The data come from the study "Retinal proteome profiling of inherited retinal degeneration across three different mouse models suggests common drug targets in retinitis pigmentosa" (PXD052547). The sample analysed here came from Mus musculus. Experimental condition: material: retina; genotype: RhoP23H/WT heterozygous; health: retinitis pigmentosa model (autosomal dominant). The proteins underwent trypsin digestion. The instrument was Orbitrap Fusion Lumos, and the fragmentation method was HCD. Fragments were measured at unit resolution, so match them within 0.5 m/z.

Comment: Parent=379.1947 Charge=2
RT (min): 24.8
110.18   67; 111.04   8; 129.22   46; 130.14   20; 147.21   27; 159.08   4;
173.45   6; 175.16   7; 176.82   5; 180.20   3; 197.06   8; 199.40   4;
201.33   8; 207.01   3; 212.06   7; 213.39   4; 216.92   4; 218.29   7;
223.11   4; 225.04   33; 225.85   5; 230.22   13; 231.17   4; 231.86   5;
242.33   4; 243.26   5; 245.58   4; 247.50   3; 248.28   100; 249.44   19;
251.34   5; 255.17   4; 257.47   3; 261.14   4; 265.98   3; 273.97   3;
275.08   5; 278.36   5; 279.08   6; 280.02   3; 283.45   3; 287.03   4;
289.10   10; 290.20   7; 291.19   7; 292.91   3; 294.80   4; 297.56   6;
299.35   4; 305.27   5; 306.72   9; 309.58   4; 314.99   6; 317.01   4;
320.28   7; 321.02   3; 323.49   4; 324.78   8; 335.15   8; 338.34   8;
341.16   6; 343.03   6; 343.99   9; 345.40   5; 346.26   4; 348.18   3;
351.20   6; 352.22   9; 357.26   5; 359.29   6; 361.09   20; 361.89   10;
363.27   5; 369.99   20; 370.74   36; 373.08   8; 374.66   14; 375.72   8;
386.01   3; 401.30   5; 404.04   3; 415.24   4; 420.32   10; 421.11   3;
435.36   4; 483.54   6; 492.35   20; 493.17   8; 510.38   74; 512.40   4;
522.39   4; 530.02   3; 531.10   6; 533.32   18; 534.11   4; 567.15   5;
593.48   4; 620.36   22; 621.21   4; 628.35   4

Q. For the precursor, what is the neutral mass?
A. 756.375 Da = 2 × (m/z − 1.00728).

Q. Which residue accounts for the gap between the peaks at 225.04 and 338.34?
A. The observed gap, 113.30, agrees with the residue mass of leucine or isoleucine (L/I), 113.08.

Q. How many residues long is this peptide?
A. Peptide length = 7 residues.

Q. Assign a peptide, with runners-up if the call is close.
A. {"HSIGDTK": 0.99}

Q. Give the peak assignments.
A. [(129.22, "y1-H2O"), (147.21, "y1"), (197.06, "a2"), (225.04, "b2"), (230.22, "y2-H2O"), (248.28, "y2"), (320.28, "b3-H2O"), (338.34, "b3"), (363.27, "y3"), (420.32, "y4"), (492.35, "b5-H2O"), (493.17, "b5-H2O isotope"), (510.38, "b5"), (533.32, "y5"), (620.36, "y6"), (621.21, "y6 isotope")]